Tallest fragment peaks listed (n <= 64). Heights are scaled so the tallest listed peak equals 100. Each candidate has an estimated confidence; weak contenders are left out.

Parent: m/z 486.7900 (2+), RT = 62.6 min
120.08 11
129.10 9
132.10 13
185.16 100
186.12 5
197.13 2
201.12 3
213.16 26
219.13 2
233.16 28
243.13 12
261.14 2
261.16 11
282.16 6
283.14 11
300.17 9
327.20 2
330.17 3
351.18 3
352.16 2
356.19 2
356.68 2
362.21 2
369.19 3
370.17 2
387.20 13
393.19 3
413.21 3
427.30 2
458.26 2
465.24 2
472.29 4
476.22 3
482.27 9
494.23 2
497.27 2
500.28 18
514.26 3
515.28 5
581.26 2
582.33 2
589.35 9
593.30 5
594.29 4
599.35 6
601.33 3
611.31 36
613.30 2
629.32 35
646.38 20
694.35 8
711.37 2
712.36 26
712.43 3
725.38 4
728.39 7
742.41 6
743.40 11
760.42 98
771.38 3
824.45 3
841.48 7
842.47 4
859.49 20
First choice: LVNGKSLEL [0.99]
Precursor mass error: +0.3 ppm
Intensity explained: 56%
Bonds covered: 7 of 8
Protein match: Fanconi anemia group I protein (FANCI, Q9NVI1)
Position in protein: 121-129
Measured neutral mass: 971.565 Da
Stretches of unproven order: K5-S6
Ion assignments:
ion	m/z
y1	132.10
a2	185.16
int. GK	186.12
int. SL	201.12
b2	213.16
y2-H2O	243.13
y2	261.14
int. NGK	300.17
b3	327.20
int. SLE	330.17
int. NGKS	387.20
int. KSLE	458.26
b6-NH3	582.33
y5	589.35
b6	599.35
y6	646.38
b7	712.43
y7-H2O	742.41
y7-NH3	743.40
y7	760.42
b8-NH3	824.45
b8	841.48
y8	859.49

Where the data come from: Taxonomy: Homo sapiens. Recorded for this sample: strain: CD4.221 HLA-C*03:03 transfectant; material: B cell line cells; treatment: HIV-1 NL4-3 infection; extract: HLA class I-bound peptides (W6/32 immunoprecipitation). Prep note: protease digestion skipped. Spectra were acquired on Orbitrap Fusion Lumos.